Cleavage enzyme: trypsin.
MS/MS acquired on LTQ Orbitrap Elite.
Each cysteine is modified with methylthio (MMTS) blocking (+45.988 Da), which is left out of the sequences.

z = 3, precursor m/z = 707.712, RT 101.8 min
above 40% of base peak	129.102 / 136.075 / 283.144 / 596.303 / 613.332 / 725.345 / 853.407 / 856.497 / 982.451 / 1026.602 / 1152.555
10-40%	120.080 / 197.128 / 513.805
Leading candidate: [Delta:H(2)C(2)]-VAFKPVSTIGLEQETSNFK - outside chance, 35%
Precursor neutral mass: 2120.114 Da
Fragment annotation:
m/z 596.303: y5
m/z 725.345: y6
m/z 853.407: y7
m/z 982.451: y8
m/z 1152.555: y10
m/z 197.128: b2
m/z 856.497: b8
m/z 1026.602: b10
m/z 513.805: b10^2+
m/z 129.102: y1-18
m/z 120.080: imm F